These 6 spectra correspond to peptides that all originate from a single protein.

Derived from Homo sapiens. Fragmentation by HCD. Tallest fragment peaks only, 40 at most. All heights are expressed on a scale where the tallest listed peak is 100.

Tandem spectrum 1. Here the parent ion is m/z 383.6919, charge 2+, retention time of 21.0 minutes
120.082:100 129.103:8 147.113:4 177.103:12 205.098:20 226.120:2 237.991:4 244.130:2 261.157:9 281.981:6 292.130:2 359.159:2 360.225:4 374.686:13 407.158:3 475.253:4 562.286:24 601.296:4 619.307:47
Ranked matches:
  FGSDVNK (confidence 99%)
Ion assignments:
* 120.082 = immonium F
* 129.103 = y1-18
* 147.113 = y1
* 177.103 = a2
* 205.098 = b2
* 244.130 = y2-17
* 261.157 = y2
* 292.130 = b3
* 359.159 = internal GSDV
* 360.225 = y3
* 374.686 = parent-18^2+
* 407.158 = b4
* 475.253 = y4
* 562.286 = y5
* 601.296 = y6-18
* 619.307 = y6

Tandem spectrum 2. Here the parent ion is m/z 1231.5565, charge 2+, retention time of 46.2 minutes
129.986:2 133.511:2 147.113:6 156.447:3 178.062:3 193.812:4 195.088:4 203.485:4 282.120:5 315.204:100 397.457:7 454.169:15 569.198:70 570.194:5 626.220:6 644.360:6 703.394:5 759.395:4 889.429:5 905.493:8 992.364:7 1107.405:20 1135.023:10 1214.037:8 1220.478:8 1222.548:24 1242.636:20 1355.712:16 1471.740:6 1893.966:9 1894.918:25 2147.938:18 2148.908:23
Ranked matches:
  GHSGDDGPPGDDLPSGIEDITDPAK (confidence 99%)
Ion assignments:
* 147.113 = y1
* 195.088 = b2
* 282.120 = b3
* 315.204 = y3
* 454.169 = b5
* 569.198 = b6
* 626.220 = b7
* 644.360 = y6
* 759.395 = y7
* 992.364 = b11
* 1107.405 = b12
* 1220.478 = b13
* 1222.548 = parent-18^2+
* 1242.636 = y12
* 1355.712 = y13
* 2147.938 = b22

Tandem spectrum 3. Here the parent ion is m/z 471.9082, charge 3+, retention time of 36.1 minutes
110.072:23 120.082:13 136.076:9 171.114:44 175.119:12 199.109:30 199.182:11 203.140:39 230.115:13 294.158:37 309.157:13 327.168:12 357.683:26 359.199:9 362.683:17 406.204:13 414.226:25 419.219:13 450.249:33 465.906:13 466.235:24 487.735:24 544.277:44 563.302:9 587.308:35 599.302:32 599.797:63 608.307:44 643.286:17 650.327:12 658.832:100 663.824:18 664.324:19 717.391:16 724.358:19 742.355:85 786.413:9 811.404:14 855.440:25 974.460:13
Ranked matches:
  PTQLYSHHFQR (confidence 99%)
Ion assignments:
* 110.072 = immonium H
* 120.082 = immonium F
* 136.076 = immonium Y
* 171.114 = a2
* 175.119 = y1
* 199.109 = b2
* 230.115 = internal TQ
* 294.158 = y4^2+
* 309.157 = b3-18
* 327.168 = b3
* 362.683 = y5^2+
* 406.204 = y6^2+
* 450.249 = y3
* 465.906 = parent-18^3+
* 466.235 = parent-17^3+
* 487.735 = y7^2+
* 544.277 = y8^2+
* 587.308 = y4
* 599.302 = y9-18^2+
* 599.797 = y9-17^2+
* 608.307 = y9^2+
* 658.832 = y10^2+
* 811.404 = y6
* 974.460 = y7

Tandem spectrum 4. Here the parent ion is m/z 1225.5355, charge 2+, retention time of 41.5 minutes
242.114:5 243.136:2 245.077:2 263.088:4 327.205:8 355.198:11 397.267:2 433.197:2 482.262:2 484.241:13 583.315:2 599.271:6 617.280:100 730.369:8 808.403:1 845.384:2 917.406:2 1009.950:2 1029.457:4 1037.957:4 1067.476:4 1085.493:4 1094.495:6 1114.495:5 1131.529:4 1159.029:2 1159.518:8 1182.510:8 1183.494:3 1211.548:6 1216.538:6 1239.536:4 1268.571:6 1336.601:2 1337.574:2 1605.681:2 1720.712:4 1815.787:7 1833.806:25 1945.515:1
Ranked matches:
  ELASVNGHSGDDGPPGDDLPSGIED (confidence 99%)
Ion assignments:
* 242.114 = internal PSG
* 243.136 = b2
* 245.077 = y2-18
* 263.088 = y2
* 355.198 = internal LPSG
* 433.197 = y4
* 482.262 = b5-18
* 484.241 = internal PSGIE
* 599.271 = y6-18
* 617.280 = y6
* 730.369 = y7
* 808.403 = b8
* 845.384 = y8
* 917.406 = b19^2+
* 1029.457 = b22-17^2+
* 1037.957 = b22^2+
* 1067.476 = b11
* 1085.493 = b23-18^2+
* 1094.495 = b23^2+
* 1114.495 = y11
* 1159.029 = b24^2+
* 1182.510 = b12
* 1211.548 = y12
* 1216.538 = parent-18^2+
* 1239.536 = b13
* 1268.571 = y13
* 1336.601 = b14
* 1605.681 = b17
* 1720.712 = b18
* 1815.787 = b19-18
* 1833.806 = b19

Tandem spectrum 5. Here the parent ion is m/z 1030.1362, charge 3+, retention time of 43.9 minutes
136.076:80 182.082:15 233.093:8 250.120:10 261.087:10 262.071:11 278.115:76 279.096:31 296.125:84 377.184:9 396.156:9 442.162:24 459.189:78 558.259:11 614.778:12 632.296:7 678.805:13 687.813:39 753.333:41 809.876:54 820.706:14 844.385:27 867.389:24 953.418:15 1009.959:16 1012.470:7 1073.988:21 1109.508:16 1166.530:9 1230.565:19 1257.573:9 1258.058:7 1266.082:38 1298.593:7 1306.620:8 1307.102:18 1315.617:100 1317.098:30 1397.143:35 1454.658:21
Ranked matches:
  KAHTEDTTSSSTQMIDGDLQANQAVYNY (confidence 99%)
Ion assignments:
* 136.076 = immonium Y
* 182.082 = y1
* 278.115 = y2-18
* 279.096 = y2-17
* 296.125 = y2
* 377.184 = internal VYN
* 442.162 = y3-17
* 459.189 = y3
* 558.259 = y4
* 614.778 = b12-18^2+
* 678.805 = b13-18^2+
* 687.813 = b13^2+
* 753.333 = b14^2+
* 809.876 = b15^2+
* 867.389 = b16^2+
* 953.418 = b18^2+
* 1009.959 = b19^2+
* 1073.988 = b20^2+
* 1109.508 = b21^2+
* 1166.530 = b22^2+
* 1230.565 = b23^2+
* 1257.573 = b24-17^2+
* 1266.082 = b24^2+
* 1306.620 = b25-18^2+
* 1307.102 = b25-17^2+
* 1315.617 = b25^2+
* 1397.143 = b26^2+

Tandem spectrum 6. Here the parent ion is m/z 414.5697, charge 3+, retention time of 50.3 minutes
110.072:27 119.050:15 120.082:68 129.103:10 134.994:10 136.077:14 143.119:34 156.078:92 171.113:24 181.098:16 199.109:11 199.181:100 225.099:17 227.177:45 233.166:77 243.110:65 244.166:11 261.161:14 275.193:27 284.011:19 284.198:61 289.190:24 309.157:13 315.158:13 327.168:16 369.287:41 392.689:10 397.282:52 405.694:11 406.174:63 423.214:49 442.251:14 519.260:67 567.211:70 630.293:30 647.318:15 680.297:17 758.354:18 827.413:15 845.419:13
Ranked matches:
  ILGIPTQLYSH (confidence 99%)
Ion assignments:
* 110.072 = immonium H
* 136.077 = immonium Y
* 143.119 = internal LG-28
* 156.078 = y1
* 171.113 = internal LG
* 181.098 = internal PT-18
* 199.109 = internal PT
* 199.181 = a2
* 225.099 = y2-18
* 227.177 = b2
* 243.110 = y2
* 284.198 = b3
* 309.157 = internal PTQ-18
* 315.158 = y5-18^2+
* 327.168 = internal PTQ
* 369.287 = a4
* 397.282 = b4
* 406.174 = y3
* 423.214 = y7^2+
* 519.260 = y4
* 630.293 = y5-17
* 647.318 = y5
* 827.413 = y7-18
* 845.419 = y7

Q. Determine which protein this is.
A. Pre-mRNA-processing factor 39 (PRPF39, Q86UA1).

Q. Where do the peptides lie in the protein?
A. ILGIPTQLYSH (232-242), PTQLYSHHFQR (236-246), ELASVNGHSGDDGPPGDDLPSGIED (271-295), GHSGDDGPPGDDLPSGIEDITDPAK (277-301), FGSDVNK (580-586), KAHTEDTTSSSTQMIDGDLQANQAVYNY (619-646).

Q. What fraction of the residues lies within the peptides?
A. 81 of 669 amino acid residues (12%).